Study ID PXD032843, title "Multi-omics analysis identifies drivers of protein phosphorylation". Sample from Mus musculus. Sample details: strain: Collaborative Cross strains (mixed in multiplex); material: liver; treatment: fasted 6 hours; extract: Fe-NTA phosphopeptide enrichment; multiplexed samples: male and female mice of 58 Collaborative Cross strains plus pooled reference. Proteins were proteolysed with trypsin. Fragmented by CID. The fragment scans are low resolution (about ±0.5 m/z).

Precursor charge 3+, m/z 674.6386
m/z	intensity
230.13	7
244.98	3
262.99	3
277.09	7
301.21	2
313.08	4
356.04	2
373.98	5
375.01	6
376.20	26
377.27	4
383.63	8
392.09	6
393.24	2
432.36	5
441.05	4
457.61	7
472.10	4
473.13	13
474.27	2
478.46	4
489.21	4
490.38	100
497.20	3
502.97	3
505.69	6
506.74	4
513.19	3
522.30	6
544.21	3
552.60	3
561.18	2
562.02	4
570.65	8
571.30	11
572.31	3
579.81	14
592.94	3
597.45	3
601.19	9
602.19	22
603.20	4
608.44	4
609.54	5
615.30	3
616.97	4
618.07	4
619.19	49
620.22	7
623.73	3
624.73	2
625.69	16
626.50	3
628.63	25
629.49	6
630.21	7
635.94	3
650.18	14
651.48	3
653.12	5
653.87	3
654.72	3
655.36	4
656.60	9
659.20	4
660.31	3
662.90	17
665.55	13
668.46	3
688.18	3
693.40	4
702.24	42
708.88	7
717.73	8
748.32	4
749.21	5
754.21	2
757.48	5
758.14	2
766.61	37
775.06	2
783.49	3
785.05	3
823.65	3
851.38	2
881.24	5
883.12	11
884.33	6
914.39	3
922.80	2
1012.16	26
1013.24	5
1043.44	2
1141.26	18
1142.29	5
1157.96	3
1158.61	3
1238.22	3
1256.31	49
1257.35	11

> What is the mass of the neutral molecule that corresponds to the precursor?
Result 2020.894 Da; calc: (m/z − 1.00728) × 3.

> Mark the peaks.
mz,ion
376.20,y1
377.27,y1 isotope
383.63,y4++
473.13,y2-NH3
474.27,y2-NH3 isotope
490.38,y2
570.65,y7++
571.30,b7++
579.81,b8-H3PO4++
601.19,y3-H2O
602.19,y3-NH3
603.20,y3-NH3 isotope
619.19,y3
620.22,y3 isotope
625.69,y8-H2O++
628.63,b8++
702.24,b9++
754.21,b4
766.61,b10++
881.24,y5
883.12,b5
1012.16,b6
1013.24,b6 isotope
1141.26,b7
1142.29,b7 isotope
1256.31,b8
1257.35,b8 isotope

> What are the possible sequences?
(tmt)-IES(ph)DEEEDFENK(tmt)
Confidence: 99%

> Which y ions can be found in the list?
y1, y2, y3, y4, y5 and y7.

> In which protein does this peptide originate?
Remodeling and spacing factor 1 (Rsf1, E9PWW9), residues 1345 to 1356.

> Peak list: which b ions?
b4, b5, b6, b7, b8, b9 and b10.

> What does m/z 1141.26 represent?
Ion b7 is the peak at m/z 1141.26: the first 7 residues (IESDEEE), charge 1+.